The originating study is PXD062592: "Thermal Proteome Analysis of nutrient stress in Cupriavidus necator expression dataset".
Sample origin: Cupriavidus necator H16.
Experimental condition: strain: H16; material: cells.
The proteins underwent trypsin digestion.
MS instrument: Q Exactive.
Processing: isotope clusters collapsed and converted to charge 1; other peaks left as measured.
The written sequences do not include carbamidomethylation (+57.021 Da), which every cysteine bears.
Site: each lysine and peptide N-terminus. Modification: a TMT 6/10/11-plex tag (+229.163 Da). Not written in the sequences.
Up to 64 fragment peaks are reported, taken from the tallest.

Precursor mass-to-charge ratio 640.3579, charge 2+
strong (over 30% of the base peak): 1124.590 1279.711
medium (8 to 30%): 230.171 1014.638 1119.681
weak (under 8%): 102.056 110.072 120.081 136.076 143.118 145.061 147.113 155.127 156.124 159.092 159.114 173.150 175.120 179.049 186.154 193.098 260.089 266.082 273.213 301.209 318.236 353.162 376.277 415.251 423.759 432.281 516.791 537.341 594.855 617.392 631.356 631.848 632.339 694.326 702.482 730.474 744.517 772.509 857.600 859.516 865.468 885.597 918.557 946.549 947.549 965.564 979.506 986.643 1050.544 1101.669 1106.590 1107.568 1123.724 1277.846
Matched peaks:
ion	m/z
imm(E)	102.056
y1	179.049
tag ion	230.171
y2	266.082
a1	273.213
b1	301.209
b2	415.251
prec-H2O++	631.356
prec-NH3++	631.848
a3	744.517
b3	772.509
a4	857.600
y5	865.468
b4	885.597
y6	979.506
a5	986.643
b5	1014.638
b6	1101.669
prec	1279.711
Plausible peptides:
1) ANKLESC [0.95]
Modifications: only the fixed ones | Chemical formula: C48[13C]8H96N12[15N]2O17S | Mass error: +0.4 ppm | Share of listed intensity explained: 57% | Bonds covered: 6 of 6 | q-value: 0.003 | Protein match: Branched-chain-amino-acid aminotransferase (ilvE, Q0KE61) | Measured neutral mass: 1278.701 Da | Order taken from the database: none